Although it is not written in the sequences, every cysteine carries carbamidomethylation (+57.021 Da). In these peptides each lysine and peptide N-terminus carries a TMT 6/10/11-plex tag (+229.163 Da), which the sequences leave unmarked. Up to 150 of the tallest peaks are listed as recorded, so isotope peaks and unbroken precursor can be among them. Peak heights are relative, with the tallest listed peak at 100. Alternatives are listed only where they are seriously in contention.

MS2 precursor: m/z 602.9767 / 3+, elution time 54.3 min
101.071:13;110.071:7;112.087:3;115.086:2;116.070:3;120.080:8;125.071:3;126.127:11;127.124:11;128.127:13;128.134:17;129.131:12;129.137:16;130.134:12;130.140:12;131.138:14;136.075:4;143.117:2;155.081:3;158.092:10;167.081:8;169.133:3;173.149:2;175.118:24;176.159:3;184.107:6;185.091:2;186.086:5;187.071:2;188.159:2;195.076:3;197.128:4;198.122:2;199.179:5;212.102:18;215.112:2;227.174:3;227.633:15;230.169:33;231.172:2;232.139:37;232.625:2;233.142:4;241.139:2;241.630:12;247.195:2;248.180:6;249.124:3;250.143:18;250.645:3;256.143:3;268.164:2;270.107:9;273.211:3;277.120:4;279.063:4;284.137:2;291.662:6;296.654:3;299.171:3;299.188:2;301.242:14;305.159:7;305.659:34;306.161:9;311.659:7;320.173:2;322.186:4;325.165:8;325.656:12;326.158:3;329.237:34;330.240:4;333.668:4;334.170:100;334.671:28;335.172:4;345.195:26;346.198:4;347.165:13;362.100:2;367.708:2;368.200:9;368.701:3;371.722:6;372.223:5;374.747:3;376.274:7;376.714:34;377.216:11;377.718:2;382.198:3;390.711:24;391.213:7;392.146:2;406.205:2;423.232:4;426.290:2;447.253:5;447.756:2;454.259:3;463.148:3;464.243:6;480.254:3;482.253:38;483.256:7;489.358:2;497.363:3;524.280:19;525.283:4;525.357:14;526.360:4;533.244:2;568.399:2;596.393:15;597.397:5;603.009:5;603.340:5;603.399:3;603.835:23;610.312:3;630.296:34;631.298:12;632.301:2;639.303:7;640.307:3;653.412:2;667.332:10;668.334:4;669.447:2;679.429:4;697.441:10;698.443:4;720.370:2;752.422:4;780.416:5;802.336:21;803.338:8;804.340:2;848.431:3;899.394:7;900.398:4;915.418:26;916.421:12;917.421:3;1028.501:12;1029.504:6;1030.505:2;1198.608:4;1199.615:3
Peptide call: VPVATPNPGDPWN(+0.98)GR
Match confidence: high
Molecular formula: C78[13C]4H124N21[15N]O24
Mass error: -10.0 ppm
Matched intensity: 36%
Bond coverage: 12 of 14
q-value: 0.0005
Source protein: E3 ubiquitin-protein ligase CBL (Cbl, P22682)
Protein positions: 596-610
Species: Mus musculus
Stretches of unproven order: P6-N7, G9-D10
Matched peaks:
| m/z | ion |
|---|---|
| 232.139 | y2 |
| 329.237 | b1 |
| 630.296 | y5 |
| 230.169 | tag ion |
| 175.118 | y1 |
| 802.336 | y7 |
| 128.134 | reporter |
| 129.137 | reporter |
| 596.393 | b4 |
| 525.357 | b3 |
| 131.138 | reporter |
| 301.242 | a1 |
| 128.127 | reporter |
| 347.165 | y3 |
| 130.134 | reporter |
| 130.140 | reporter |
| 631.298 | y5+i |
| 129.131 | reporter |
| 127.124 | reporter |
| 126.127 | reporter |
| 697.441 | b5 |
| 158.092 | y1-NH3 |
| 270.107 | PGD internal |
| 803.338 | y7+i |
| 899.394 | y8 |
| 597.397 | b4+i |
| 900.398 | y8+i |
| 330.240 | b1+i |
| 679.429 | b5-H2O |
| 233.142 | y2+i |
| 526.360 | b3+i |
| 698.443 | b5+i |
| 112.087 | imm R-NH3 |
| 497.363 | a3 |
| 426.290 | b2 |
| 215.112 | y2-NH3 |
| 533.244 | y4 |
| 568.399 | a4 |
| 231.172 | tag ion+i |
| 632.301 | y5+2i |
| 669.447 | a5 |
| 268.164 | PVA internal |
| 804.340 | y7+2i |

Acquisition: Source species: Mus musculus. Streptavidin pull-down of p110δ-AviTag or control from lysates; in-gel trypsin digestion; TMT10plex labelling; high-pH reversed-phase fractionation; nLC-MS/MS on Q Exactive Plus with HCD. Recorded for this sample: material: CD4+ T cell blasts; extract: streptavidin affinity purification; mixed: p110δ-AviTag vs control pull-down, unstimulated vs TCR-stimulated. Protein cleavage by trypsin. For these measurements the instrument was Q Exactive Plus and fragmentation was done by HCD.